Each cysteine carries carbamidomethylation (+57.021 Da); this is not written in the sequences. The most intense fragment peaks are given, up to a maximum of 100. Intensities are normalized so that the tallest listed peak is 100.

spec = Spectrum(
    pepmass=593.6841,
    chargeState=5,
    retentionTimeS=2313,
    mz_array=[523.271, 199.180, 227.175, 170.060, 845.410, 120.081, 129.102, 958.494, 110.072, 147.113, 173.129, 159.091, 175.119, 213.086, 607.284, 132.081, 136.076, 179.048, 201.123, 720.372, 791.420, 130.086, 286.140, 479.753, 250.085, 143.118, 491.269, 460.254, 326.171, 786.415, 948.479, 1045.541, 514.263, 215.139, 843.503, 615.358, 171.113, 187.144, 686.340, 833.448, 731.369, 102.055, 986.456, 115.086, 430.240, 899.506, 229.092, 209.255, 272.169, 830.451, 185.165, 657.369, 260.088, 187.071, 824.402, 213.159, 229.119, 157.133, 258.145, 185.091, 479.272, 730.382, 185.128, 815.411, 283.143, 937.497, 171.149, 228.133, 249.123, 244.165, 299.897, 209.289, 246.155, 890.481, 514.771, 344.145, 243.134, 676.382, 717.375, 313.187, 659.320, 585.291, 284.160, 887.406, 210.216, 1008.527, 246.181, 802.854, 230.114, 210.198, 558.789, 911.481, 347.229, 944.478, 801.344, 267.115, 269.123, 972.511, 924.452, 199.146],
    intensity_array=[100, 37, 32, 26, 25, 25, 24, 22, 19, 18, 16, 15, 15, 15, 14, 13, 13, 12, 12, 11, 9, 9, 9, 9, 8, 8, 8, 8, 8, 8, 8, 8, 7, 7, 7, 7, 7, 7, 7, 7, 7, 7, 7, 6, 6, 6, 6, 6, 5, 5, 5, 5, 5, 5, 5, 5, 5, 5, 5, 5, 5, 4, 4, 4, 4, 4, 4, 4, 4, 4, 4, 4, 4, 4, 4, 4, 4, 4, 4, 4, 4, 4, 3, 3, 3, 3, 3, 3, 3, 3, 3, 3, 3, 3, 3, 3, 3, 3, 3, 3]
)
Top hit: WERPFEVKDTEEEDFHVDQ[Deamidated]VTTVK [85%]
Intensity explained: 20%
Bond coverage: 8 of 23
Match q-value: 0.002
Taxon: Homo sapiens
Order taken from the database: W1-E6, K8-H16, Q19-T21
Fragment assignments: 845.410 [b6] | 120.081 [F immonium] | 129.102 [y1-H2O] | 110.072 [H immonium] | 147.113 [y1] | 159.091 [W immonium] | 791.420 [y7] | 130.086 [y1-NH3] | 102.055 [E immonium] | 890.481 [y8] | 676.382 [y6] | 585.291 [b9-H2O 2+] | 246.181 [y2] | 347.229 [y3] | 944.478 [b7]

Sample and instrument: The origin of the sample is Homo sapiens. Conditions of this sample: material: dental calculus; extract: EDTA demineralization, FASP tryptic digest. enzyme=trypsin. The instrument in this experiment was Q Exactive HF.